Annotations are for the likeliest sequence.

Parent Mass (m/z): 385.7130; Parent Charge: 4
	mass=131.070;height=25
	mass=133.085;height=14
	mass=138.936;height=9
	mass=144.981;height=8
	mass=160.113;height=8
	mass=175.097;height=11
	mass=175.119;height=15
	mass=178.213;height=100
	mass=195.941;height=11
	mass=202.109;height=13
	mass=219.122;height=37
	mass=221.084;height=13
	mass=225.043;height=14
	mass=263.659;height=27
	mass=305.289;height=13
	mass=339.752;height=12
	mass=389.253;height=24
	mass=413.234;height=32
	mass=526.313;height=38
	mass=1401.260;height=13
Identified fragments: {"175.119": "y1", "389.253": "y3", "526.313": "y4", "263.659": "y4++", "413.234": "y7++"}
Likeliest peptide: MDK(+114.04)LLGELHTLR
Certainty: 90%
PTMs: a diglycine remnant of ubiquitin on K3
Intensity explained: 31%
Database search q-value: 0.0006
Neutral mass: 1538.823 Da

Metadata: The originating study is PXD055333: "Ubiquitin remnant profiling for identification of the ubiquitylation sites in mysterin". Sample from Homo sapiens. Sample details: strain: HEK293T; material: cells; extract: K-ε-GG ubiquitin remnant peptide enrichment. The digesting enzyme was trypsin. Data were collected with HCD fragmentation on Orbitrap Fusion Lumos.